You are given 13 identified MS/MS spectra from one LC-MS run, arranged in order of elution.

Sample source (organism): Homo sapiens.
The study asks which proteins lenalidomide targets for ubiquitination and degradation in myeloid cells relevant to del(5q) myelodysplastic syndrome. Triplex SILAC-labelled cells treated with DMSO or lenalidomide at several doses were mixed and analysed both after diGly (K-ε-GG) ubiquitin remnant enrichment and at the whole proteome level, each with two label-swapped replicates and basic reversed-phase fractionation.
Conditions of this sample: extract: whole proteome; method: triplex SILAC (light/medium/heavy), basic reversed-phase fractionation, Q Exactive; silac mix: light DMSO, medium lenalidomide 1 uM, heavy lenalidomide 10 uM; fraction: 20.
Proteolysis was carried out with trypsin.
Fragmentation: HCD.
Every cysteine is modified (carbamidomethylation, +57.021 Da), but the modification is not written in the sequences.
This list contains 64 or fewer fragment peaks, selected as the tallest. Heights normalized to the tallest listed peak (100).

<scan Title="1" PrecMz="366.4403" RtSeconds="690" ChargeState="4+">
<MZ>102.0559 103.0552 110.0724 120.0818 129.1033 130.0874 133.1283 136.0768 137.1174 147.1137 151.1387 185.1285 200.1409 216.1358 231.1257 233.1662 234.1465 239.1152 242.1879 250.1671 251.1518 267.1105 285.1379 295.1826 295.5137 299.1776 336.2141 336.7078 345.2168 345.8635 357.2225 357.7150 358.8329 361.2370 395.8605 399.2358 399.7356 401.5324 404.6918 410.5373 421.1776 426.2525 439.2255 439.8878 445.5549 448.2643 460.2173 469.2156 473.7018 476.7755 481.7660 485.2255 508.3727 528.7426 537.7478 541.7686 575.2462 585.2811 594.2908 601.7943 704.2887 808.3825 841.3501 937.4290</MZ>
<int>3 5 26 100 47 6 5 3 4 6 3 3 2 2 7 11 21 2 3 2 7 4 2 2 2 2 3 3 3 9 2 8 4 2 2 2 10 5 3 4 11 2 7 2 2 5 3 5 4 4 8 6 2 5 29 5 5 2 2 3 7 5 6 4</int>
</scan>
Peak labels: 147.1137 y1 +K, 234.1465 y2 +S, 808.3825 y7, 404.6918 y7^2, 937.4290 y8 +E, 469.2156 y8^2, 537.7478 y9^2 +H, 358.8329 y9^3, 601.7943 y10^2 +K, 401.5324 y10^3, 439.2255 y11^3 +L, 410.5373 b10^3, 129.1033 y1-18, 130.0874 y1-17, 216.1358 y2-18, 460.2173 y8-18^2, 528.7426 y9-18^2, 233.1662 a2, 239.1152 internal-HE-28, 242.1879 internal-LK, 267.1105 internal-HE, 102.0559 imm. E, 110.0724 imm. H, 120.0818 imm. F
Proposed sequence: FLKHESSREDSK 99%
Modifications: none; Theoretical neutral mass: 1461.7212 Da; Mass error: +7.4 ppm; Protein match: Corepressor interacting with RBPJ 1 (CIR1, Q86X95); Residues the ladder does not order: S6-D10

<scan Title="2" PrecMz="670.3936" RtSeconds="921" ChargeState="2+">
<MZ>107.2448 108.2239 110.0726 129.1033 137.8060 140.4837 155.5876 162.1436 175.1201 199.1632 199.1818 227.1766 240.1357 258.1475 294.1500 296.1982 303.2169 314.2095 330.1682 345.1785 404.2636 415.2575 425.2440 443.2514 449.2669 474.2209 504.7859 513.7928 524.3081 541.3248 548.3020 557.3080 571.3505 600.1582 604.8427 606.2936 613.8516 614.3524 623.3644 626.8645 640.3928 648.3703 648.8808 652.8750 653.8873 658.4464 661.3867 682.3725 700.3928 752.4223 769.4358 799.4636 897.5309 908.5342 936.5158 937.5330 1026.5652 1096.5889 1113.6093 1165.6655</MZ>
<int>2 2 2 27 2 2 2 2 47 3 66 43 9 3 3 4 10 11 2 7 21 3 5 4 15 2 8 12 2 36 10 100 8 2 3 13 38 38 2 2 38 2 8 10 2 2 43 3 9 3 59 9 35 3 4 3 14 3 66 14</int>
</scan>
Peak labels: 175.1201 y1 +R, 303.2169 y2 +K, 404.2636 y3 +T, 541.3248 y4 +H, 640.3928 y5 +V, 769.4358 y6 +E, 897.5309 y7 +K, 449.2669 y7^2, 1026.5652 y8 +E, 513.7928 y8^2, 1113.6093 y9 +S, 557.3080 y9^2, 613.8516 y10^2 +L, 227.1766 b2 +LL, 314.2095 b3 +S, 443.2514 b4 +E, 571.3505 b5 +K, 700.3928 b6 +E, 799.4636 b7 +V, 936.5158 b8 +H, 1165.6655 b10 +TK, 623.3644 y5-17, 504.7859 y8-18^2, 1096.5889 y9-17, 548.3020 y9-18^2, 604.8427 y10-18^2, 296.1982 b3-18, 425.2440 b4-18, 199.1818 a2, 415.2575 a4, 661.3867 prec-18^2, 240.1357 internal-EK-18, 258.1475 internal-EK, 330.1682 internal-LSE, 345.1785 internal-SEK, 474.2209 internal-SEKE, 110.0726 imm. H, 614.3524 y10^2+i
Proposed sequence: LLSEKEVHTKR 99%
Modifications: none; Theoretical neutral mass: 1338.7619 Da; Mass error: +8.0 ppm; Protein match: Nucleoprotein TPR (TPR, P12270); Residues the ladder does not order: none

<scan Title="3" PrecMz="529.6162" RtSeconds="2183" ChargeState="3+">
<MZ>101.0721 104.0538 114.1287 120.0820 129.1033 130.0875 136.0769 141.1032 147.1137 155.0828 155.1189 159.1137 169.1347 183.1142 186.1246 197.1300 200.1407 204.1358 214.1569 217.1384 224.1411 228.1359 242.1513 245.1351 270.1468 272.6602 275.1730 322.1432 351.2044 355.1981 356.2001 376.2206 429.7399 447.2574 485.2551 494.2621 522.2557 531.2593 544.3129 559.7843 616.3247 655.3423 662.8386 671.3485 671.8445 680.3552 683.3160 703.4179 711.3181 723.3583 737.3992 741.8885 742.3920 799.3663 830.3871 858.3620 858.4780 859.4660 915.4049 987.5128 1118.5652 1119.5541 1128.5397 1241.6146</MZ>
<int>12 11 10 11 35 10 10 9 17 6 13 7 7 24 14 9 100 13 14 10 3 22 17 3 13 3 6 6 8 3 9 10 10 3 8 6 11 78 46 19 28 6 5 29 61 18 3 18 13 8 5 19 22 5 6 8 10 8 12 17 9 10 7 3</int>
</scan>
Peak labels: 147.1137 y1 +K, 275.1730 y3 +GA, 376.2206 y4 +T, 447.2574 y5 +A, 544.3129 y6 +P, 272.6602 y6^2, 858.4780 y9 +GKE, 429.7399 y9^2, 987.5128 y10 +E, 494.2621 y10^2, 1118.5652 y11 +M, 559.7843 y11^2, 616.3247 y12^2 +L, 680.3552 y13^2 +Q, 228.1359 b2 +NL, 129.1033 y1-18, 130.0875 y1-17, 655.3423 y7-18, 485.2551 y10-18^2, 671.3485 y13-18^2, 671.8445 y13-17^2, 200.1407 a2, 186.1246 internal-GK, 214.1569 internal-LQ-28, 217.1384 internal-LM-28, 242.1513 internal-LQ, 245.1351 internal-LM, 270.1468 internal-PAT, 355.1981 internal-KEP, 101.0721 imm. Q, 104.0538 imm. M
Proposed sequence: NLQLMEGKEPATGAK 98%
Modifications: none; Theoretical neutral mass: 1585.8134 Da; Mass error: +8.4 ppm; Protein match: Breast cancer type 1 susceptibility protein (BRCA1, P38398); Residues the ladder does not order: N1-L2, G7-E9, G13-A14

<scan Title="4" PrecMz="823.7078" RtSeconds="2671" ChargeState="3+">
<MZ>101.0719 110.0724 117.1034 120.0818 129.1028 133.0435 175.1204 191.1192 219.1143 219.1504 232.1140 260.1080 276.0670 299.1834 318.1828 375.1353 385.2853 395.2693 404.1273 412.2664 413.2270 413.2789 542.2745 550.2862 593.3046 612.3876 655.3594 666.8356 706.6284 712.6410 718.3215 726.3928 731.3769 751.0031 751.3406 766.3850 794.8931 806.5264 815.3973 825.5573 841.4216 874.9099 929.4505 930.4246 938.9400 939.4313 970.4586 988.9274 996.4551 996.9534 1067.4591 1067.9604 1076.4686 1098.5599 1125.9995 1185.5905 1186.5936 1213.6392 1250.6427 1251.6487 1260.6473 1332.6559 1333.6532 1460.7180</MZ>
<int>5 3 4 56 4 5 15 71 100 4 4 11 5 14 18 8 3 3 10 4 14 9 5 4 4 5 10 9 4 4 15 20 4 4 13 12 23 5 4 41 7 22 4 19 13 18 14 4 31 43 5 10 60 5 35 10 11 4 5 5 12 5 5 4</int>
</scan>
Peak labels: 175.1204 y1 +R, 413.2270 y3 +TH, 542.2745 y4 +E, 655.3594 y5 +L, 726.3928 y6 +A, 841.4216 y7 +D, 970.4586 y8 +E, 1098.5599 y9 +K, 1185.5905 y10 +S, 593.3046 y10^2, 1332.6559 y11 +F, 666.8356 y11^2, 1460.7180 y12 +Q, 766.3850 y13^2 +A, 794.8931 y14^2 +G, 874.9099 y15^2 +C, 938.9400 y16^2 +Q, 996.4551 y17^2 +D, 1076.4686 y18^2 +C, 1125.9995 y19^2 +V, 751.0031 y19^3, 219.1143 b2 +AF, 318.1828 b3 +V, 930.4246 y16-17^2, 1067.4591 y18-18^2, 1067.9604 y18-17^2, 191.1192 a2, 232.1140 internal-VC-28, 260.1080 internal-VC, 276.0670 internal-CD, 375.1353 internal-VCD, 404.1273 internal-CDQ, 101.0719 imm. Q, 110.0724 imm. H, 120.0818 imm. F, 133.0435 imm. C(cam), 996.9534 y17^2+i, 1186.5936 y10+i, 1333.6532 y11+i
Proposed sequence: AFVCDQCGAQFSKEDALETHR 99%
Modifications: only the fixed ones; Theoretical neutral mass: 2468.0849 Da; Mass error: +6.7 ppm; Protein match: Zinc finger and BTB domain-containing protein 16 (ZBTB16, Q05516); Residues the ladder does not order: A1-F2, T19-H20

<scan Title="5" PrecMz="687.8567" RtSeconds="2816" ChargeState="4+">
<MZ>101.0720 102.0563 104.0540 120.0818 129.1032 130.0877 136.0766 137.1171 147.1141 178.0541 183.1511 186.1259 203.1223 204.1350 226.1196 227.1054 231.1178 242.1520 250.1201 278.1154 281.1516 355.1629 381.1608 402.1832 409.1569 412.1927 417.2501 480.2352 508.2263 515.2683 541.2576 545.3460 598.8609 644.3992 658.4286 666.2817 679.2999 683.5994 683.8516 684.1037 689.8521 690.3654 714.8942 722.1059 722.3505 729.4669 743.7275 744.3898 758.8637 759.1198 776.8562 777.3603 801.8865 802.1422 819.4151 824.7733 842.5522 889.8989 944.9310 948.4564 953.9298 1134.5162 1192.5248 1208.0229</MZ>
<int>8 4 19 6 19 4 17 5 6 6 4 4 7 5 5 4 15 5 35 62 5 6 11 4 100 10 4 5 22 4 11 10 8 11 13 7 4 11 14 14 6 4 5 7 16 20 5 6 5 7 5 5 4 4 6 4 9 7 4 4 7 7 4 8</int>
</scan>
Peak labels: 147.1141 y1 +K, 204.1350 y2 +G, 417.2501 y4 +NV, 545.3460 y5 +K, 658.4286 y6 +I, 729.4669 y7 +A, 842.5522 y8 +L, 598.8609 y11^2 +PEQ, 714.8942 y13^2 +MT, 743.7275 y20^3, 278.1154 b2 +NY, 690.3654 b6, 819.4151 b7 +E, 948.4564 b8 +E, 1192.5248 b10 +ED, 776.8562 b13^2 +KMT, 889.8989 b15^2 +PE, 953.9298 b16^2 +Q, 129.1032 y1-18, 130.0877 y1-17, 186.1259 y2-18, 944.9310 b16-18^2, 250.1201 a2, 683.5994 prec-17^4, 227.1054 internal-PE, 242.1520 internal-QL, 355.1629 internal-PEQ, 101.0720 imm. Q, 102.0563 imm. E, 104.0540 imm. M, 136.0766 imm. Y, 683.8516 prec-17^4+i, 684.1037 prec-17^4+2i, 777.3603 b13^2+i
Proposed sequence: NYNKAVEEEDKMTPEQLAIKNVGK 99%
Modifications: none; Theoretical neutral mass: 2747.3800 Da; Mass error: +6.4 ppm; Protein match: 26S proteasome non-ATPase regulatory subunit 14 (PSMD14, O00487); Residues the ladder does not order: N1-Y2, N3-K4, A5-V6, E9-D10, M12-T13, P14-E15, N21-V22

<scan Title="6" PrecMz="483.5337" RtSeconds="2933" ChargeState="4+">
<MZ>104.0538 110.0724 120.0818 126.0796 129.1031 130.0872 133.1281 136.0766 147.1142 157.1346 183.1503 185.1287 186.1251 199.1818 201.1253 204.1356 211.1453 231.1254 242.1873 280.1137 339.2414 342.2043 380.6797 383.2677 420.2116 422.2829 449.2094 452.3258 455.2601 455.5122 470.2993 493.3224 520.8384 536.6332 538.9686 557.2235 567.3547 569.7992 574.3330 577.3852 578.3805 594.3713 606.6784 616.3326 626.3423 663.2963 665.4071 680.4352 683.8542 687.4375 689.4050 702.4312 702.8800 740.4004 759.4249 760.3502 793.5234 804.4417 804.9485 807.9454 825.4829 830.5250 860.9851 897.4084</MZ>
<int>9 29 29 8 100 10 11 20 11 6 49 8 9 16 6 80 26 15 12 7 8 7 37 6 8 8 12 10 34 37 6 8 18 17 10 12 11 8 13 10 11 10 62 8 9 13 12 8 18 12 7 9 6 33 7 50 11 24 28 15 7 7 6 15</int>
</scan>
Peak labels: 147.1142 y1 +K, 204.1356 y2 +G, 420.2116 y4 +TD, 663.2963 y6 +NE, 760.3502 y7 +P, 380.6797 y7^2, 897.4084 y8 +H, 449.2094 y8^2, 569.7992 y10^2 +IK, 626.3423 y11^2 +I, 683.8542 y12^2 +D, 740.4004 y13^2 +I, 804.4417 y14^2 +K, 536.6332 y14^3, 860.9851 y15^2 +L, 574.3330 y15^3, 606.6784 y16^3 +P, 455.2601 y16^4, 211.1453 b2 +LP, 452.3258 b4 +LK, 680.4352 b6 +ID, 793.5234 b7 +I, 129.1031 y1-18, 130.0872 y1-17, 186.1251 y2-18, 577.3852 b10-18^2, 183.1503 a2, 242.1873 internal-LK, 339.2414 internal-PLK, 342.2043 internal-IDI, 470.2993 internal-LKID, 557.2235 internal-PNETD, 567.3547 internal-PLKID, 110.0724 imm. H, 455.5122 y16^4+i, 804.9485 y14^2+i
Proposed sequence: LPLKIDIIKHPNETDGK 99%
Modifications: none; Theoretical neutral mass: 1930.0888 Da; Mass error: +8.8 ppm; Protein match: tRNA-uridine aminocarboxypropyltransferase 1 (DTWD1, Q8N5C7); Residues the ladder does not order: I8-K9, N12-E13, T14-D15

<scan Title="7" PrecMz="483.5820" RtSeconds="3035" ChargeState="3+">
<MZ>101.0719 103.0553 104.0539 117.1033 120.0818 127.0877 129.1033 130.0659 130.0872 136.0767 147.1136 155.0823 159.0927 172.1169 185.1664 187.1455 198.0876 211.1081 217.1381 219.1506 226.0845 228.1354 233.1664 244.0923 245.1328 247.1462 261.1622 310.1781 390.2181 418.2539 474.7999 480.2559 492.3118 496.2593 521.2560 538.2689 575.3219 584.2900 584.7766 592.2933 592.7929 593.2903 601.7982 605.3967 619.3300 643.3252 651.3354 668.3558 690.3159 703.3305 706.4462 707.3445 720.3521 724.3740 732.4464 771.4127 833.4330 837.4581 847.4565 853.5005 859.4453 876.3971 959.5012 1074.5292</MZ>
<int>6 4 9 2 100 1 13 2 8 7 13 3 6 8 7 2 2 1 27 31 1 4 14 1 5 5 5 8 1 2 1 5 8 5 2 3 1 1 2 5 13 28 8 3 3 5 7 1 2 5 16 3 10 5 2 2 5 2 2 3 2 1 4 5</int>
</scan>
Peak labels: 147.1136 y1 +K, 310.1781 y2 +Y, 496.2593 y3 +W, 643.3252 y4 +F, 771.4127 y5 +K, 959.5012 y7 +TS, 480.2559 y7^2, 1074.5292 y8 +D, 601.7982 y9^2 +Q, 651.3354 y10^2 +V, 247.1462 b2 +FV, 129.1033 y1-18, 130.0872 y1-17, 592.7929 y9-18^2, 593.2903 y9-17^2, 219.1506 a2, 228.1354 internal-VQ, 244.0923 internal-QD, 101.0719 imm. Q, 120.0818 imm. F, 136.0767 imm. Y, 159.0927 imm. W
Proposed sequence: FVQDTSKFWYK 99%
Modifications: none; Theoretical neutral mass: 1447.7136 Da; Mass error: +7.3 ppm; Residues the ladder does not order: T5-S6
Further peaks fit a co-eluting peptide: MLQAMGWK [z=2] - 245.1328 b2, 390.2181 y3, 521.2560 y4, 592.2933 y5, 720.3521 y6, 833.4330 y7

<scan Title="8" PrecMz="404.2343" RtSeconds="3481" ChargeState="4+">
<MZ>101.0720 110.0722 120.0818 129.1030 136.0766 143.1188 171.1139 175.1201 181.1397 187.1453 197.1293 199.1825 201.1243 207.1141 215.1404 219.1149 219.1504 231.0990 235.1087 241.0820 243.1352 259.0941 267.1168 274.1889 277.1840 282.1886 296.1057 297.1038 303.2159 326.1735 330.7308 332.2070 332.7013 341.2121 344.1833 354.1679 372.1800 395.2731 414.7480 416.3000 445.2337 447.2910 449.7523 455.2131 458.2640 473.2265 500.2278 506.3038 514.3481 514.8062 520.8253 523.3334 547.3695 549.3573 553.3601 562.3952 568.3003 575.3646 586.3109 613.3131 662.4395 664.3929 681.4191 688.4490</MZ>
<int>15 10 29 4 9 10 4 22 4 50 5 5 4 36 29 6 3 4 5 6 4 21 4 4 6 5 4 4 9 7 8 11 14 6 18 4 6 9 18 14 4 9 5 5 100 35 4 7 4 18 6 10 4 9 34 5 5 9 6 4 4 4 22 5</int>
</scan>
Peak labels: 175.1201 y1 +R, 303.2159 y2 +K, 416.3000 y3 +L, 553.3601 y4 +H, 277.1840 y4^2, 681.4191 y5 +Q, 341.2121 y5^2, 414.7480 y6^2 +F, 458.2640 y7^2 +S, 514.8062 y8^2 +I, 215.1404 b2 +TI, 344.1833 b3 +E, 473.2265 b4 +E, 586.3109 b5 +I, 664.3929 y5-17, 332.7013 y5-17^2, 449.7523 y7-17^2, 197.1293 b2-18, 326.1735 b3-18, 455.2131 b4-18, 568.3003 b5-18, 187.1453 a2, 445.2337 a4, 201.1243 internal-IS, 207.1141 internal-SF-28, 231.0990 internal-EE-28, 235.1087 internal-SF, 241.0820 internal-EE-18, 243.1352 internal-IE, 259.0941 internal-EE, 354.1679 internal-IEE-18, 372.1800 internal-IEE, 500.2278 internal-SFQH, 101.0720 imm. Q, 110.0722 imm. H, 120.0818 imm. F
Proposed sequence: TIEEIISFQHLKR 99%
Modifications: none; Theoretical neutral mass: 1612.8937 Da; Mass error: +8.9 ppm; Protein match: Volume-regulated anion channel subunit LRRC8D (LRRC8D, Q7L1W4); Residues the ladder does not order: T1-I2

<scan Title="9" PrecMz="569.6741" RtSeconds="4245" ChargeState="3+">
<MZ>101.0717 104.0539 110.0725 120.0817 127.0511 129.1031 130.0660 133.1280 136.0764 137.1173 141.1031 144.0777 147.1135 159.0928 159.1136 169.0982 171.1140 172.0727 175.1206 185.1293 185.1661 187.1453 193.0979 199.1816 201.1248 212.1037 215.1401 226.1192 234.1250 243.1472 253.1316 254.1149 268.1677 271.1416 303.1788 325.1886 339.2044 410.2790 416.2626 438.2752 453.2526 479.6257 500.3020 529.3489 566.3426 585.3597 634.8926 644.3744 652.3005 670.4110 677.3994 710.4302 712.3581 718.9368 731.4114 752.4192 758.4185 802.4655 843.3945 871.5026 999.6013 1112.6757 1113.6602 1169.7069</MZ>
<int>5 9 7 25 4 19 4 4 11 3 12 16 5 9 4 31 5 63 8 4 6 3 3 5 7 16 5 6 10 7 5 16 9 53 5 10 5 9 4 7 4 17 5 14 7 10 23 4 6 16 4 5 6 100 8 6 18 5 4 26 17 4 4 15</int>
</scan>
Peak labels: 175.1206 y1 +R, 303.1788 y2 +Q, 416.2626 y3 +I, 529.3489 y4 +L, 644.3744 y5 +D, 758.4185 y6 +N, 871.5026 y7 +L, 999.6013 y8 +K, 500.3020 y8^2, 1112.6757 y9 +L, 1169.7069 y10 +G, 585.3597 y10^2, 634.8926 y11^2 +V, 670.4110 y12^2 +A, 718.9368 y13^2 +P, 479.6257 y13^3, 172.0727 b2 +NG, 271.1416 b3 +V, 710.4302 y13-17^2, 253.1316 b3-18, 254.1149 b3-17, 144.0777 a2, 243.1472 a3, 141.1031 internal-PA-28, 169.0982 internal-PA, 171.1140 internal-AV, 268.1677 internal-VPA, 325.1886 internal-GVPA, 438.2752 internal-PAVGL, 101.0717 imm. Q
Proposed sequence: NGVPAVGLKLNDLIQR 99%
Modifications: none; Theoretical neutral mass: 1705.9839 Da; Mass error: +9.7 ppm; Protein match: Coatomer subunit alpha (COPA, P53621); Residues the ladder does not order: N1-G2

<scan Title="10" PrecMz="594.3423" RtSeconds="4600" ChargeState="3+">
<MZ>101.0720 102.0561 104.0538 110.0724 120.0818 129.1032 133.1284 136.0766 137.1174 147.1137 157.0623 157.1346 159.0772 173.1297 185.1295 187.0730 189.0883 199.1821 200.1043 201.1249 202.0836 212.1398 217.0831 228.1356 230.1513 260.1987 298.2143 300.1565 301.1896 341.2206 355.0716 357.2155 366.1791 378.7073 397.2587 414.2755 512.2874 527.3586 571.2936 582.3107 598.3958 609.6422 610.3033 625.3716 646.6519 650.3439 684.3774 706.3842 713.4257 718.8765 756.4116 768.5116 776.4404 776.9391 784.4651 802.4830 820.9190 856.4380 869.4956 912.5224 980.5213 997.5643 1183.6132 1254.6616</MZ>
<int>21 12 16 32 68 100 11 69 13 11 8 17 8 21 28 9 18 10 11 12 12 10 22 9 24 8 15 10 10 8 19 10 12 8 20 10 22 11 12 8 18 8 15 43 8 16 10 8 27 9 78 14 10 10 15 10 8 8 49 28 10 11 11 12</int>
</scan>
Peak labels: 147.1137 y1 +K, 260.1987 y2 +L, 397.2587 y3 +H, 512.2874 y4 +D, 625.3716 y5 +L, 756.4116 y6 +M, 378.7073 y6^2, 869.4956 y7 +L, 997.5643 y8 +Q, 1183.6132 y10 +DA, 1254.6616 y11 +A, 684.3774 y12^2 +L, 776.4404 y14^2 +AL, 230.1513 b2 +TK, 301.1896 b3 +A, 414.2755 b4 +L, 527.3586 b5 +L, 598.3958 b6 +A, 713.4257 b7 +D, 357.2155 b7^2, 784.4651 b8 +A, 912.5224 b9 +Q, 129.1032 y1-18, 980.5213 y8-17, 212.1398 b2-18, 157.1346 internal-AL-28, 159.0772 internal-AD-28, 185.1295 internal-AL, 187.0730 internal-AD, 200.1043 internal-AQ, 298.2143 internal-ALL, 300.1565 internal-LAD, 366.1791 internal-LDH, 101.0720 imm. Q, 104.0538 imm. M, 110.0724 imm. H, 776.9391 y14^2+i
Proposed sequence: TKALLADAQLMLDHLK 99%
Modifications: none; Theoretical neutral mass: 1779.9917 Da; Mass error: +7.5 ppm; Protein match: Unconventional myosin-XVIIIa (MYO18A, Q92614); Residues the ladder does not order: T1-K2

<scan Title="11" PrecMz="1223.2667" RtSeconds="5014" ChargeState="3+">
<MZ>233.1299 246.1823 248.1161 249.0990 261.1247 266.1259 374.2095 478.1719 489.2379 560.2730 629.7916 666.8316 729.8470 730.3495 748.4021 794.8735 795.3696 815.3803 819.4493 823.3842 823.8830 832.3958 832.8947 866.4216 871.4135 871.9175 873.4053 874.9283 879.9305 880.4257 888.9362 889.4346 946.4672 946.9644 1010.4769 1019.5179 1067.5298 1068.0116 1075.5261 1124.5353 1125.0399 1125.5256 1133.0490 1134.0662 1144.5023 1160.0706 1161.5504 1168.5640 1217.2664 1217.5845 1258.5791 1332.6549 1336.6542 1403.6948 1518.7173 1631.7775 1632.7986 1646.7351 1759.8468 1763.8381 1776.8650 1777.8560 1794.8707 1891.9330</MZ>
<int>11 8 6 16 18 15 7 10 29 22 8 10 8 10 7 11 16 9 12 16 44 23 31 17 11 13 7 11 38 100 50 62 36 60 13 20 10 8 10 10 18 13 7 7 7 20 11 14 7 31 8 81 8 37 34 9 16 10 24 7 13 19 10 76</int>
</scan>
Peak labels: 246.1823 y2 +VK, 748.4021 y7, 819.4493 y8 +A, 1019.5179 y10 +AE, 1332.6549 y13 +PSE, 666.8316 y13^2, 1403.6948 y14 +A, 1518.7173 y15 +D, 1794.8707 y17 +YL, 1891.9330 y18 +P, 946.4672 y18^2, 266.1259 b2 +QH, 832.3958 b14^2, 1776.8650 b15 +I, 888.9362 b15^2, 1075.5261 b18^2 +PYL, 1133.0490 b19^2 +D, 1168.5640 b20^2 +A, 1777.8560 y17-17, 889.4346 y17-17^2, 248.1161 b2-18, 249.0990 b2-17, 478.1719 b4-17, 1144.5023 b9-18, 1258.5791 b10-17, 629.7916 b10-17^2, 729.8470 b12-17^2, 794.8735 b13-18^2, 795.3696 b13-17^2, 1646.7351 b14-17, 823.3842 b14-18^2, 823.8830 b14-17^2, 1759.8468 b15-17, 879.9305 b15-18^2, 880.4257 b15-17^2, 1010.4769 b17-17^2, 1124.5353 b19-17^2, 1160.0706 b20-17^2, 1217.2664 prec-18^3, 1217.5845 prec-17^3, 233.1299 internal-PY-28, 261.1247 internal-PY, 374.2095 internal-IPY, 489.2379 internal-PYLD, 560.2730 internal-PYLDA, 730.3495 b12-17^2+i, 832.8947 b14^2+i, 946.9644 y18^2+i, 1125.0399 b19-17^2+i
Proposed sequence: QHNDECKHLLSLMGIPYLDAPSEAEASCAALVK 90%
Modifications: only the fixed ones; Theoretical neutral mass: 3666.7480 Da; Mass error: +8.2 ppm; Protein match: Flap endonuclease 1 (FEN1, P39748); Residues the ladder does not order: Q1-H2, N3-G14, Y17-L18, P21-E23, A24-E25, S27-L31, V32-K33

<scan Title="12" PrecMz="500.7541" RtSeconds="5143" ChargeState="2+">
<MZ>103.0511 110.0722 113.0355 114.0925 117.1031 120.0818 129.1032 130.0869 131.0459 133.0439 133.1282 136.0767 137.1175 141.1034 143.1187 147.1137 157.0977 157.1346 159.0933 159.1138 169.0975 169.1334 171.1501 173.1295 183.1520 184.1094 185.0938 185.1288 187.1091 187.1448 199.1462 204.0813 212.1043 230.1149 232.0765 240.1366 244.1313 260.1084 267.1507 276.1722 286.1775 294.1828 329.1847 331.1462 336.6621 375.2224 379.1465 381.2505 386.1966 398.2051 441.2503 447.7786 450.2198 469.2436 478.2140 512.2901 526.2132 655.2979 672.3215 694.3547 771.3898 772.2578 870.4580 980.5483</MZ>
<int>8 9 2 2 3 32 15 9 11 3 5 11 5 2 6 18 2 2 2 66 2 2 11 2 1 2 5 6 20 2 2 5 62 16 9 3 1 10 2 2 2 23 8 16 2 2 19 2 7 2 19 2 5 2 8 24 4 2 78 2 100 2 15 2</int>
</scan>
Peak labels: 147.1137 y1 +K, 294.1828 y2 +F, 441.2503 y3 +F, 512.2901 y4 +A, 672.3215 y5 +C, 336.6621 y5^2, 771.3898 y6 +V, 386.1966 y6^2, 870.4580 y7 +V, 131.0459 b1 +(carb)-S, 230.1149 b2 +V, 329.1847 b3 +V, 129.1032 y1-18, 130.0869 y1-17, 276.1722 y2-18, 655.2979 y5-17, 212.1043 b2-18, 103.0511 a1, 171.1501 internal-VV-28, 199.1462 internal-VV, 204.0813 internal-CA-28, 232.0765 internal-CA, 260.1084 internal-VC, 331.1462 internal-VCA, 379.1465 internal-CAF, 478.2140 internal-VCAF, 526.2132 internal-CAFF, 120.0818 imm. F, 133.0439 imm. C(cam)
Proposed sequence: (carb)-SVVCAFFK 99%
Modifications: carbamylation on the N-terminus; Theoretical neutral mass: 999.4848 Da; Mass error: +8.8 ppm; Protein match: Zinc finger CCCH domain-containing protein 15 (ZC3H15, Q8WU90); Residues the ladder does not order: none

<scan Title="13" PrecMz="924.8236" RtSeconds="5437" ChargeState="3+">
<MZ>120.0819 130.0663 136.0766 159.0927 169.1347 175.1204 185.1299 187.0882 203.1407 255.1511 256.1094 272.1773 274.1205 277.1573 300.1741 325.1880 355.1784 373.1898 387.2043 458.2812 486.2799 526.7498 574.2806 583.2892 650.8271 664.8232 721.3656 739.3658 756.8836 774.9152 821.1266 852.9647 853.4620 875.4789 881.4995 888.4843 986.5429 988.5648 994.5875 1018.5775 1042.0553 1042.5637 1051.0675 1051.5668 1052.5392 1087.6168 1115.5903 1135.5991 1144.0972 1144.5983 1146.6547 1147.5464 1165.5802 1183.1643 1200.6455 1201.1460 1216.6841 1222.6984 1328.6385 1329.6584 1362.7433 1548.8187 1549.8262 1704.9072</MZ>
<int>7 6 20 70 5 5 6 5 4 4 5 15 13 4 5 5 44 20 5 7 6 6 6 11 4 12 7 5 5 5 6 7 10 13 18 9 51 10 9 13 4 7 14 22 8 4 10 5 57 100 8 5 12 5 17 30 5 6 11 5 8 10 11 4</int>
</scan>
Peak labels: 175.1204 y1 +R, 1018.5775 y9, 1146.6547 y10 +K, 1362.7433 y12 +SE, 1548.8187 y13 +W, 774.9152 y13^2, 1704.9072 y15 +GV, 852.9647 y15^2, 888.4843 y16^2 +A, 986.5429 y18^2 +PV, 1051.0675 y19^2 +E, 1115.5903 y20^2 +E, 1144.0972 y21^2 +G, 1200.6455 y22^2 +L, 373.1898 b3 +VSW, 486.2799 b4 +L, 1042.0553 y19-18^2, 1042.5637 y19-17^2, 1135.5991 y21-17^2, 355.1784 b3-18, 458.2812 a4, 185.1299 internal-AL, 256.1094 internal-SW-18, 272.1773 internal-WL-28, 274.1205 internal-SW, 300.1741 internal-WL, 325.1880 internal-PVAG, 387.2043 internal-SWL, 120.0819 imm. F, 159.0927 imm. W, 853.4620 y15^2+i, 1051.5668 y19^2+i, 1144.5983 y21^2+i, 1201.1460 y22^2+i, 1549.8262 y13+i
Proposed sequence: VSWLGEEPVAGVWSEKGQVEVFALR 99%
Modifications: none; Theoretical neutral mass: 2771.4283 Da; Mass error: +7.5 ppm; Protein match: Glutamate-rich WD repeat-containing protein 1 (GRWD1, Q9BQ67); Residues the ladder does not order: V1-W3, P8-V9, G11-V12, S14-E15, G17-L24